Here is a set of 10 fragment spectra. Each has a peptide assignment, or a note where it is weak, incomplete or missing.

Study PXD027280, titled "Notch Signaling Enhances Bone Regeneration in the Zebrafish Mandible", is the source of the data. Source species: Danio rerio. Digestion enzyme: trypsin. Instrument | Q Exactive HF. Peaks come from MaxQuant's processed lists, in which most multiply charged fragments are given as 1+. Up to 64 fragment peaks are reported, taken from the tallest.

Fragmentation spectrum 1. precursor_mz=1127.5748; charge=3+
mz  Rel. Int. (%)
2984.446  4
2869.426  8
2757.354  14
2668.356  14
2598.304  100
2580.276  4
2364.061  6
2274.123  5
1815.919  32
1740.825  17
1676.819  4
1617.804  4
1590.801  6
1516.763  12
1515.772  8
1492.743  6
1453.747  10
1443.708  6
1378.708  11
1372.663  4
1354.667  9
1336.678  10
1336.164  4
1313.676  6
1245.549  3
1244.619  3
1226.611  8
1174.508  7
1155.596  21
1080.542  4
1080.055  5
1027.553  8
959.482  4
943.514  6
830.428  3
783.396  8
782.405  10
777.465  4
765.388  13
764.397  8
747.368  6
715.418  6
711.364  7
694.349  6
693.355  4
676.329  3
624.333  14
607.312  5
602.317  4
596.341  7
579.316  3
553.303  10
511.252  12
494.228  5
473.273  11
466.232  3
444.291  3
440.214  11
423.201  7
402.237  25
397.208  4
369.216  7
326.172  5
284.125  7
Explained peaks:
y25: 2598.304
y18: 1815.919
y4: 402.237
y11: 1155.596
b6: 624.333
b8-NH3: 765.388
b5: 511.252
y5: 473.273
int. PDLN: 440.214
y27++: 1378.708
b8: 782.405
y13-H2O: 1336.678
int. PDLNL: 553.303
y14: 1453.747
y13: 1354.667
y28: 2869.426
y12: 1226.611
b8-H2O: 764.397
b3: 284.125
a6: 596.341
b7: 711.364
a4: 369.216
b7-NH3: 694.349
y9: 943.514
y15: 1590.801
y21++: 1080.055
int. PDL: 326.172
y22: 2274.123
b6-NH3: 607.312
b5-NH3: 494.228
y25-H2O: 2580.276
b7-H2O: 693.355
b4: 397.208
y6: 602.317
y8: 830.428
Best hit: APDLNLSAPNLDIETPGAHVQAPDIDIEAPSAK picked at isotope +1, probability 98%
Bond coverage: 19 of 32 | Measured neutral mass: 3379.703 Da (M+1 peak)

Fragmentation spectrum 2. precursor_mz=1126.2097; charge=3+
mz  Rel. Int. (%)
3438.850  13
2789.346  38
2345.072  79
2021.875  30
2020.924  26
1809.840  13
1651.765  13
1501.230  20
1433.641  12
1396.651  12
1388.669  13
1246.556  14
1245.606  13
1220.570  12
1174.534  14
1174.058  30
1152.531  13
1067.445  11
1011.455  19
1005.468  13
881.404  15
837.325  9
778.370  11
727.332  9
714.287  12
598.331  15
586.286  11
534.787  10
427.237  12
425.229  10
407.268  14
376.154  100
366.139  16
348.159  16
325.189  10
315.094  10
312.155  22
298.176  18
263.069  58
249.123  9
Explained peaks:
b3: 376.154
y19: 2345.072
b2: 263.069
y23: 2789.346
y16: 2020.924
b3-CH4SO: 312.155
int. PVT: 298.176
a3: 348.159
y4: 598.331
int. PLPV: 407.268
y8: 1152.531
y10: 1388.669
y7: 1005.468
b5: 586.286
int. PIN: 325.189
int. TF: 249.123
Best hit: M[+15.9949]DIPLPVTFPINPDGTFDVHFYEDIYFR picked at isotope +2, probability 90%
Bond coverage: 9 of 27 | Measured neutral mass: 3375.607 Da (M+2 peak)

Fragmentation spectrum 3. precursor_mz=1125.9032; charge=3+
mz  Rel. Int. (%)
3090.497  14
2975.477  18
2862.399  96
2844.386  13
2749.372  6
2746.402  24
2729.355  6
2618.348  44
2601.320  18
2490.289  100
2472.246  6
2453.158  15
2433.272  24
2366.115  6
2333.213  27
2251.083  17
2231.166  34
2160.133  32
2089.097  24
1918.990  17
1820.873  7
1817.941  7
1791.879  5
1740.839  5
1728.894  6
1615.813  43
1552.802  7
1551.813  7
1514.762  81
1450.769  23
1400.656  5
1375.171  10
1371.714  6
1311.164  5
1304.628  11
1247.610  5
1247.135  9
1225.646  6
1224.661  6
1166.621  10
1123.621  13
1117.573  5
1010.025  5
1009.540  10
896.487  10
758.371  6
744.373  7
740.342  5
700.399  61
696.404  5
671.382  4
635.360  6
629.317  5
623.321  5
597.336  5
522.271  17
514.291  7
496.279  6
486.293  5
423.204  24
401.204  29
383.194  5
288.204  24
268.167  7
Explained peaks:
y24: 2490.289
y27: 2862.399
y6: 700.399
y25: 2618.348
y21: 2231.166
y20: 2160.133
b4: 401.204
y23: 2433.272
y19: 2089.097
y25-NH3: 2601.320
y28: 2975.477
y17: 1918.990
y29: 3090.497
y27-H2O: 2844.386
y22++: 1166.621
y18++: 1009.540
y16: 1817.941
b3-H2O: 268.167
b5: 514.291
b7: 758.371
y26-H2O: 2729.355
b5-H2O: 496.279
b4-H2O: 383.194
a5: 486.293
b7-H2O: 740.342
b6: 629.317
Best hit: ATLDIDEQGTTAAAVTGVEIRPTSYDPLS[+27.9949]DLK, probability 35%
Measured neutral mass: 3374.688 Da

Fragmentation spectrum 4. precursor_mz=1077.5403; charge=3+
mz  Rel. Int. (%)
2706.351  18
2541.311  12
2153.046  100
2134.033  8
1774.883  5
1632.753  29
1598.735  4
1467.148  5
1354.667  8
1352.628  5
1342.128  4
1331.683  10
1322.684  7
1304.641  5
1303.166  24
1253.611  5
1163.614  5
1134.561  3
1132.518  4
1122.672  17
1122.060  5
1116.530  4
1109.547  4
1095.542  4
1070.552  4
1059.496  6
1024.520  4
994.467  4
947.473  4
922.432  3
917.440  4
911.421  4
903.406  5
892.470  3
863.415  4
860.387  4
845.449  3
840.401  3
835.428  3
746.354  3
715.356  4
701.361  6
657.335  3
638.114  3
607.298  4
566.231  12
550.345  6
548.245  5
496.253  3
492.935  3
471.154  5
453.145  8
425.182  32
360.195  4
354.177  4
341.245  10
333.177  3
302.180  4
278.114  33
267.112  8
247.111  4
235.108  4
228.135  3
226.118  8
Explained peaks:
b2: 278.114
b3: 425.182
y23++: 1303.166
y24: 2706.351
y23-CH4SO: 2541.311
y19-NH3++: 1095.542
y3: 333.177
b7: 835.428
Best hit: YNFVTPLTSM[+15.9949]VVTKPEDEFNNDILIADK picked at isotope +1, probability 85%
Bond coverage: 6 of 27 | Measured neutral mass: 3229.599 Da (M+1 peak)

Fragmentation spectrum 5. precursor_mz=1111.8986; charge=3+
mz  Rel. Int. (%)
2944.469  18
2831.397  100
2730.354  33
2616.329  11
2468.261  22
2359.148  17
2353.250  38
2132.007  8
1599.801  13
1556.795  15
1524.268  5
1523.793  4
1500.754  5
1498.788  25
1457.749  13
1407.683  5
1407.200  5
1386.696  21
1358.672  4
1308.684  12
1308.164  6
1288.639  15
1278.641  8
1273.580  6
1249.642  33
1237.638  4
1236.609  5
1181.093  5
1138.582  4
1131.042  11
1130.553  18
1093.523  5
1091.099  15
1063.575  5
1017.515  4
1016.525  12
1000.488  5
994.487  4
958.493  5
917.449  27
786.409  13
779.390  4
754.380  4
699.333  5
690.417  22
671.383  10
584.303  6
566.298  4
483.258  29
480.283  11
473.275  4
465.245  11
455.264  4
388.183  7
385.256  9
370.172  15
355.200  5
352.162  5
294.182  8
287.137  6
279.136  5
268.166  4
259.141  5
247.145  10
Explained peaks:
y27: 2831.397
y23: 2353.250
y12: 1249.642
y26: 2730.354
b6-H2O: 483.258
y24: 2468.261
y6: 690.417
y13: 1386.696
y28: 2944.469
y21++: 1091.099
y15: 1556.795
b5-H2O: 370.172
y14: 1457.749
y4: 480.283
int. VF: 247.145
y2: 294.182
b5: 388.183
b4: 287.137
y25++: 1308.164
b7-H2O: 584.303
a4: 259.141
y10: 1063.575
y27-H2O++: 1407.200
b8-H2O: 699.333
y27-NH3++: 1407.683
Best hit: GTGATITDFDGDGLLDLLVAHGESASQPISVFK picked at isotope +2, probability 99%
Bond coverage: 16 of 32 | Measured neutral mass: 3332.674 Da (M+2 peak)

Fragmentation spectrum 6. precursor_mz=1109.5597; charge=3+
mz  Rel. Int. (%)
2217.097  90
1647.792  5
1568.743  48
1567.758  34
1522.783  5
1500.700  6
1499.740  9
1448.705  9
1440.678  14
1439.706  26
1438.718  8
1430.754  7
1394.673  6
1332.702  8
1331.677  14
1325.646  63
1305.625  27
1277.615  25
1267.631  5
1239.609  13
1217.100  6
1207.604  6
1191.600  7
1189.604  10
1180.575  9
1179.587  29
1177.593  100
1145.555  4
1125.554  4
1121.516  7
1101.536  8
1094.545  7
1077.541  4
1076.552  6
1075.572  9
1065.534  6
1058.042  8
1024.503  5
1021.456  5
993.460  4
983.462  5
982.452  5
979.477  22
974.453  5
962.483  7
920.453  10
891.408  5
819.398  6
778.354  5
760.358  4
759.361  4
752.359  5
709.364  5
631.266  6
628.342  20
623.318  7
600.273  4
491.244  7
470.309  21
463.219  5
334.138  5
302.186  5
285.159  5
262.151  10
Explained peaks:
y21++: 1179.587
y11: 1305.625
y5-H2O: 628.342
b26++: 1440.678
b24-H2O++: 1331.677
b19++: 1076.552
y14: 1647.792
y13++: 760.358
y9: 1077.541
Best hit: LVRLIDEEM[+15.9949]HAIGGQKVDMPALC[+57.0215]SAELWK picked at isotope +1, probability 35%
Measured neutral mass: 3325.657 Da (M+1 peak)

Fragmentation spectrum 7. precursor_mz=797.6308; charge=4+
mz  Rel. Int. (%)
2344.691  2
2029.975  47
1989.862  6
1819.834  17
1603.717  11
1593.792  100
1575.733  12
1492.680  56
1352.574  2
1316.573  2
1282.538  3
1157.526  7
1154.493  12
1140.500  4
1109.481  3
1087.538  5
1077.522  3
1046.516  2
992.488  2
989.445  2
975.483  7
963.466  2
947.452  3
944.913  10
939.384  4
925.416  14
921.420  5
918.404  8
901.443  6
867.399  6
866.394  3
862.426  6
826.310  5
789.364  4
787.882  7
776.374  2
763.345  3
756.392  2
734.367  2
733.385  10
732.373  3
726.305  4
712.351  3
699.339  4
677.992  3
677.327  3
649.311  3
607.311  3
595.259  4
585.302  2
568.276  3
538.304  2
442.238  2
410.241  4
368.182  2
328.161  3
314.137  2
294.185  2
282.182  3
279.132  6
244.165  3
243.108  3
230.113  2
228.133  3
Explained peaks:
y14: 1492.680
y19: 2029.975
y17: 1819.834
y8: 925.416
y11: 1154.493
y15-NH3: 1603.717
b10: 1157.526
b7-H2O: 867.399
b6: 699.339
b10-NH3: 1140.500
int. QPIA: 410.241
int. NQ: 243.108
b5-NH3: 568.276
int. IN: 228.133
int. AQQ: 328.161
int. PIA: 282.182
y12: 1282.538
y16-NH3++: 866.394
y19+++: 677.327
b5: 585.302
b2: 230.113
y5-NH3++: 314.137
Best hit: QTINQNWGSQPIAQQPLQGGDHSGNYGYK picked at isotope +1, probability 90%
Bond coverage: 9 of 28 | Measured neutral mass: 3186.494 Da (M+1 peak)

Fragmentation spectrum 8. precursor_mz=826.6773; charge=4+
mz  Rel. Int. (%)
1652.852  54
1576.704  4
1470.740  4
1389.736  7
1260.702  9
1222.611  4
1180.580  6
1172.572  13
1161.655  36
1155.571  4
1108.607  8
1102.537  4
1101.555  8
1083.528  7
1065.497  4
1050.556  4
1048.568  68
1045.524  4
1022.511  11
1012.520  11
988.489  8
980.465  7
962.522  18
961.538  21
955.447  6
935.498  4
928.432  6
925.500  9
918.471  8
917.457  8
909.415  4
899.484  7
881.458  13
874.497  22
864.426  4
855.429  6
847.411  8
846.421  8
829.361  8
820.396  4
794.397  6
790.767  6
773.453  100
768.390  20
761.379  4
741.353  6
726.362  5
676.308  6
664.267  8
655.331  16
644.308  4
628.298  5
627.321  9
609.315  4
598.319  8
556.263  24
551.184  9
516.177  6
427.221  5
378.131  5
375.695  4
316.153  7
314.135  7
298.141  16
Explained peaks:
y7: 773.453
y10: 1048.568
y11: 1161.655
int. PTDLE: 556.263
y8: 874.497
y9: 961.538
b3-H2O: 298.141
int. PTDLEV: 655.331
y12: 1260.702
int. PLTGTQ: 598.319
b11: 1101.555
int. PTD: 314.135
y13: 1389.736
b3: 316.153
y17-H2O++: 899.484
b11-H2O: 1083.528
int. PTDL: 427.221
y18-NH3++: 935.498
b6-H2O: 609.315
Best hit: DSLPLTGTQSTISDAPTDLEVISSTPTSITVR picked at isotope +1, probability 90%
Bond coverage: 9 of 31 | Measured neutral mass: 3302.680 Da (M+1 peak)

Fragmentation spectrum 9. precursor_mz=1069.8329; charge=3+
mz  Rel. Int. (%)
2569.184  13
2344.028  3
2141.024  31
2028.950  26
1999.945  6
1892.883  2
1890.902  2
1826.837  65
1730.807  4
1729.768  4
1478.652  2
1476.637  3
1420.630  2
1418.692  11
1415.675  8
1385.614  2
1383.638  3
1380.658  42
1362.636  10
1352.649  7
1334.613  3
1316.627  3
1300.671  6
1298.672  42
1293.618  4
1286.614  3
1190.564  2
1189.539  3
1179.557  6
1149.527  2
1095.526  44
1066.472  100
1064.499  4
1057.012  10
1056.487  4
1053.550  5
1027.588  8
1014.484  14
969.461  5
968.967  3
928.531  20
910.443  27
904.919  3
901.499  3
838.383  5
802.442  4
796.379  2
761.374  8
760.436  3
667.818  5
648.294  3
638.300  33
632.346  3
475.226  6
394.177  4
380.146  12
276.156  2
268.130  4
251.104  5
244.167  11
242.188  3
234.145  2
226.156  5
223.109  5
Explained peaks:
y9: 1066.472
y16: 1826.837
b9: 1095.526
b12: 1380.658
y5: 638.300
b19: 2141.024
b7: 910.443
b18++: 1014.484
b23: 2569.184
b12-H2O: 1362.636
b8-H2O++: 475.226
y10: 1179.557
y7: 838.383
y15: 1729.768
y3: 394.177
y19++: 1056.487
b11: 1293.618
b5: 632.346
y11: 1316.627
int. PPGVC[+57.0215]H: 648.294
y12: 1476.637
y16-H2O++: 904.919
y2: 234.145
b26-NH3++: 1478.652
b17: 1890.902
Best hit: RVQTFYDGQPTSPPGVC[+57.0215]HIPMAEPFC[+57.0215]SK picked at isotope +1, probability 99%
Bond coverage: 14 of 27 | Measured neutral mass: 3206.477 Da (M+1 peak)

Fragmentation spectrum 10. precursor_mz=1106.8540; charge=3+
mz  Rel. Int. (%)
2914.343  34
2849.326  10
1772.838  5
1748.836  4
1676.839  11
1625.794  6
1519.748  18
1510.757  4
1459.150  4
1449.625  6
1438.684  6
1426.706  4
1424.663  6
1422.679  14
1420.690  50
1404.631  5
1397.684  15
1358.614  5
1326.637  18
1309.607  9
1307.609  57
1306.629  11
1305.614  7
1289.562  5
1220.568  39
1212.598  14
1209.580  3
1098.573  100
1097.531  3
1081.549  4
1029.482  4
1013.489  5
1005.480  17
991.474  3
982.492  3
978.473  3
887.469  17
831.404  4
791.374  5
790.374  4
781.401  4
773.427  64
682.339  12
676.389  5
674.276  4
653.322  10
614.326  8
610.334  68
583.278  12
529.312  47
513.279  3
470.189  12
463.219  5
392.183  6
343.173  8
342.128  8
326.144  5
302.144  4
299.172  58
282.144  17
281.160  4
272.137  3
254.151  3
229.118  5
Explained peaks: no ion series assigned
Best hit: unknown
Measured neutral mass: 3317.540 Da